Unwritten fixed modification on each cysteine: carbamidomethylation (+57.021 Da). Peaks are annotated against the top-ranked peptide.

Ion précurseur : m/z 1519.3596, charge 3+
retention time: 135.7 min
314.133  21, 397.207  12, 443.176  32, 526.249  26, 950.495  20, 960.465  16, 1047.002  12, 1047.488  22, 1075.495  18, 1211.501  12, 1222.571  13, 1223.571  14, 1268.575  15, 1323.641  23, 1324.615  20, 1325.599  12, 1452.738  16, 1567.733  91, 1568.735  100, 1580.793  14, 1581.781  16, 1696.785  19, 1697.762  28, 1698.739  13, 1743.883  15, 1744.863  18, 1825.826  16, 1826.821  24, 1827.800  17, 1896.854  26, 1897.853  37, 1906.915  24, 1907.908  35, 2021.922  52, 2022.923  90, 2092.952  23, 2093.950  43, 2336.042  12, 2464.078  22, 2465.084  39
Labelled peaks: int. DPT (314.133) | int. EPVA (397.207) | int. PTDE (443.176) | int. PVAEE (526.249) | b_9 (950.495) | y_8 (960.465) | y_18 2+ (1047.002) | y_9 (1075.495) | y_10 (1222.571) | b_21-H2O 2+ (1223.571) | y_23 2+ (1325.599) | b_13 (1452.738) | y_13 (1567.733) | y_13 iso1 (1568.735) | b_14 (1580.793) | y_14 (1696.785) | b_15 (1743.883) | y_15 (1825.826) | y_15 iso1 (1826.821) | y_16 (1896.854) | y_16 iso1 (1897.853) | b_16 (1906.915) | b_16 iso1 (1907.908) | b_17 (2021.922) | b_17 iso1 (2022.923) | y_18 (2092.952) | y_18 iso1 (2093.950) | b_21 (2464.078) | b_21 iso1 (2465.084)
Matches:
#1 ITVEDALAHPYLEQYYDPTDEPVAEEPFTFDMELDDLPK - fairly high
Elemental formula: C207H299N43O71S
Monoisotopic mass: 4555.0829 Da
Bonds covered: 14 of 38
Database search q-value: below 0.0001
Residues the ladder does not order: I1-H9, P10-E13, P18-E21, P22-V23, P27-T29, M32-K39

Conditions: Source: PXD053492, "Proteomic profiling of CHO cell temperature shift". The biological material was derived from Cricetulus griseus. Cleavage enzyme: trypsin. Measured on Orbitrap Eclipse (HCD).